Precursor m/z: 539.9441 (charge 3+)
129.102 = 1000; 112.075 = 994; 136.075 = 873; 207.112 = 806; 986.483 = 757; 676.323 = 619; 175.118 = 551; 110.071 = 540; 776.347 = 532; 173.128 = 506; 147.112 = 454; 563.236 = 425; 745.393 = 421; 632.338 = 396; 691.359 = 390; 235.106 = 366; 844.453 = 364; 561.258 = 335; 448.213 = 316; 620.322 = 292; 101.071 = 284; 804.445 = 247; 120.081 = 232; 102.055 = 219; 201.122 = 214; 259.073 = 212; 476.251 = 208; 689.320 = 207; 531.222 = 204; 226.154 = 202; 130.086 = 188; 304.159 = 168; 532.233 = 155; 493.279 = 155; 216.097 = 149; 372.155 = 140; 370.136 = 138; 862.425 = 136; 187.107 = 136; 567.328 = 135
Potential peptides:
#1 KPSYK[Formyl]PLSQQEER (confidence 85%)
Calculated mass: 1616.8158 Da
Precursor error: -3.3 ppm
Source protein: Acyl protein synthase/acyl-CoA reductase RfbN (VC_0251, Q9KV99)
Residues: 377-389
Precursor neutral mass: 1616.810 Da
Order taken from the database: K1-P2, S3-Y4, P6-L7, Q10-E11
Fragment matches:
175.118: y1
304.159: y2
561.258: y4
689.320: y5
776.347: y6
986.483: y8
226.154: b2
476.251: b4
632.338: b5
101.071: imm. Q
102.055: imm. E
136.075: imm. Y

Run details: The sample material stems from Vibrio cholerae O1 biovar El Tor str. N16961. Recorded for this sample: material: cell lysate immunoprecipitate; genotype: wild type with SPA-tagged vcdP over-expression plasmid; treatment: anti-FLAG pull-down; medium: LB; time: mid-log phase. Protease for the digest: trypsin. The fragmentation method was HCD, and the measurements were made on Q Exactive Plus.